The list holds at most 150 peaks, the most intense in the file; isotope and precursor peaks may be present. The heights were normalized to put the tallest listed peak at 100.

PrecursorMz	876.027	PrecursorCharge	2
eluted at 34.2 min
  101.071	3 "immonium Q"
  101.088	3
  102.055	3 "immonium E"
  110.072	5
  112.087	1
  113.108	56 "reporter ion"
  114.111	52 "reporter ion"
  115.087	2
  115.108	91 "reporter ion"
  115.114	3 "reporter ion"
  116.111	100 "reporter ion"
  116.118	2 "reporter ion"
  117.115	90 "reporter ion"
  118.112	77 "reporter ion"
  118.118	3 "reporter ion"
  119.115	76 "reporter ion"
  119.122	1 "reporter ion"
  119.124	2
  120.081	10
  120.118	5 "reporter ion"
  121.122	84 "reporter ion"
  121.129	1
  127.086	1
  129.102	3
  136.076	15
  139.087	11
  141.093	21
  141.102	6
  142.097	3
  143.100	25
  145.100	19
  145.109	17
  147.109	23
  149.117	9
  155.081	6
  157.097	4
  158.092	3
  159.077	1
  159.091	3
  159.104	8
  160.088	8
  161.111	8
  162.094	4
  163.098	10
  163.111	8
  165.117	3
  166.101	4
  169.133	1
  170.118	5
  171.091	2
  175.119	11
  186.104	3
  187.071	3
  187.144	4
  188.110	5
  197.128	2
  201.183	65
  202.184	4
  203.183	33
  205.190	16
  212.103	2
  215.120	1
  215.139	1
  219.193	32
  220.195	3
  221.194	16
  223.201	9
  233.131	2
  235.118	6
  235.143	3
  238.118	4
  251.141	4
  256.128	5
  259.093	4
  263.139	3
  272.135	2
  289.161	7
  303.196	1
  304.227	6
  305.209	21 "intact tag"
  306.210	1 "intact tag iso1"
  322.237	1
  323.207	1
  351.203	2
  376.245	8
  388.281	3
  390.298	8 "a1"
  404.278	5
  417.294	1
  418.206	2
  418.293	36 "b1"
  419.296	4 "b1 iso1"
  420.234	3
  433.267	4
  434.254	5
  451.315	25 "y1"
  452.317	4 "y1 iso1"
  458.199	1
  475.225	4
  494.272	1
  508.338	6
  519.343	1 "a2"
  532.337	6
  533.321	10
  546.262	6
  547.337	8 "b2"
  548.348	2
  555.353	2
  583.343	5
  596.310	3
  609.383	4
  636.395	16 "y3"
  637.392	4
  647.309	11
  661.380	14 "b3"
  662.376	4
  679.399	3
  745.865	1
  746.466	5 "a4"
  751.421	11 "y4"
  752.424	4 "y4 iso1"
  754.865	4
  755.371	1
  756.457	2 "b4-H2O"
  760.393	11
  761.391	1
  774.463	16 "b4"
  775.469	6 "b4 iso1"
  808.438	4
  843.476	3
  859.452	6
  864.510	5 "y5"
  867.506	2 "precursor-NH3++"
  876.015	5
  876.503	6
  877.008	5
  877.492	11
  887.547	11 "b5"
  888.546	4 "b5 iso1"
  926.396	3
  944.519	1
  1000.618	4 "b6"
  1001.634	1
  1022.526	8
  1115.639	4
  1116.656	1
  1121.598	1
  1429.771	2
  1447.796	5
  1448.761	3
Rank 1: [iTRAQ8plex]-LENLIIN[Deamidated]GQK[iTRAQ8plex] (near certain, 99%)
Modifications: an iTRAQ 8-plex tag on the N-terminus, deamidation on N7 and an iTRAQ 8-plex tag on K10
Calculated monoisotopic mass: 1750.0450 Da
Explained intensity: 55%
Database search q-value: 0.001
Protein match: Uncharacterized protein (MAE_61660, B0JKD4)
Location: 12-21
Taxon: Microcystis aeruginosa
Precursor neutral mass: 1750.039 Da
Order taken from the database: G8-Q9

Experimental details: The sample derives from Microcystis aeruginosa. Digestion: trypsin. Setup: Q Exactive HF, HCD.